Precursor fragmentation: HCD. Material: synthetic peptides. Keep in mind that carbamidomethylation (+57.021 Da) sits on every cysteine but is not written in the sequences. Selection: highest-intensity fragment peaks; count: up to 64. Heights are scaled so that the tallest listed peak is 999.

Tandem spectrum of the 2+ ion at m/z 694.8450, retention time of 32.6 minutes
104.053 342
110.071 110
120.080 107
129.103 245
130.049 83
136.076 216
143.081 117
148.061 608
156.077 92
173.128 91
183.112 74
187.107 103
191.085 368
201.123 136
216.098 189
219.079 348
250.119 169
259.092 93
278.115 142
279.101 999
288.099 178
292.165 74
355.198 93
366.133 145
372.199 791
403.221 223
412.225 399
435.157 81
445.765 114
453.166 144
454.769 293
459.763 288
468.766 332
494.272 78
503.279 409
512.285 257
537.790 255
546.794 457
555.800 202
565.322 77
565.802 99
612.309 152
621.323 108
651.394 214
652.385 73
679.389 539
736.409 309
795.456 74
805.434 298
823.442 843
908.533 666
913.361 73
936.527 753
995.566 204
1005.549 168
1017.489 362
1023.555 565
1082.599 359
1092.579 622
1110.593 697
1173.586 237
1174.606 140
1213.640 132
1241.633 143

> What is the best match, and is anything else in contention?
SQRPPIGSISSME
Reliability: near certain, 99%

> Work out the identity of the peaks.
148.061 (y1), 279.101 (y2), 366.133 (y3), 453.166 (y4), 1017.489 (y10), 1173.586 (y11), 216.098 (b2), 372.199 (b3), 679.389 (b6), 736.409 (b7), 823.442 (b8), 412.225 (b8²⁺), 936.527 (b9), 468.766 (b9²⁺), 1023.555 (b10), 512.285 (b10²⁺), 1110.593 (b11), 555.800 (b11²⁺), 1241.633 (b12), 621.323 (b12²⁺), 130.049 (y1-H2O), 435.157 (y4-H2O), 805.434 (b8-H2O), 403.221 (b8-H2O²⁺), 459.763 (b9-H2O²⁺), 1005.549 (b10-H2O), 503.279 (b10-H2O²⁺), 1092.579 (b11-H2O), 546.794 (b11-H2O²⁺), 612.309 (b12-H2O²⁺), 651.394 (a6), 908.533 (a9), 995.566 (a10), 1082.599 (a11), 1213.640 (a12), 173.128 (internal-SI-CO), 183.112 (internal-SI-H2O), 191.085 (internal-SM-CO), 201.123 (internal-SI), 219.079 (internal-SM), 355.198 (internal-PIGS), 104.053 (immonium M)